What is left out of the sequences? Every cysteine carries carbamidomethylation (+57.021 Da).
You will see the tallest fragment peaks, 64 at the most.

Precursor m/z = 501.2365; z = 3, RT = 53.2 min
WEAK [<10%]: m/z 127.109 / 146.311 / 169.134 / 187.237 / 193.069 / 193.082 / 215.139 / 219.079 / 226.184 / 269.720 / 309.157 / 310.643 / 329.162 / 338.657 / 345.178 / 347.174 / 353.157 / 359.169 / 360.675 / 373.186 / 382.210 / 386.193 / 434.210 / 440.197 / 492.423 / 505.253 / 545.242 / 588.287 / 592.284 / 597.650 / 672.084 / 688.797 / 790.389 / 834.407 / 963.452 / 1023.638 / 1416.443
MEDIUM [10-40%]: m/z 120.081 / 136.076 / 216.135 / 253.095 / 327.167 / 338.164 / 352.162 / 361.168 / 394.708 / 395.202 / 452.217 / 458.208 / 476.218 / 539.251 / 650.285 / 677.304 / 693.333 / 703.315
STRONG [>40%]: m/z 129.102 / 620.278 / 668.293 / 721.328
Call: DSRFNTLESKMSS, probability 99%
Formula: C61H100N18O24S
Calculated monoisotopic mass: 1500.6879 Da
Explained intensity: 57%
Bonds covered: 7 of 12
Neutral mass: 1500.688 Da
Residues whose order the peaks leave open: D1-R3, F4-N5, K10-M11
Peak annotations: 120.081 is Imm-F | 193.082 is y2 | 215.139 is int TL | 216.135 is int SK | 219.079 is int MS | 310.643 is b5^2+ | 327.167 is int ESK-H2O | 329.162 is int SKM-H2O | 345.178 is int ESK | 347.174 is int SKM | 352.162 is b6-H2O^2+ | 359.169 is b3 | 361.168 is b6^2+ | 434.210 is y4-H2O | 452.217 is y4 | 476.218 is int ESKM | 505.253 is int SRFN | 539.251 is y5 | 592.284 is a5 | 620.278 is b5 | 650.285 is y6-H2O | 668.293 is y6 | 693.333 is a6 | 703.315 is b6-H2O | 721.328 is b6 | 834.407 is b7 | 963.452 is b8

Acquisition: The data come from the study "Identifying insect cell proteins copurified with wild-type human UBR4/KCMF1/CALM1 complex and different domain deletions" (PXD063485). Organism of origin: Trichoplusia ni. Experimental condition: strain: High Five cells; material: purified recombinant human UBR4/KCMF1/CALM1 complex with copurified insect proteins; extract: HisTrap affinity and size-exclusion purification. Digestion of the proteins employed Asp-N. Fragmentation: HCD; instrument: Orbitrap Exploris 480.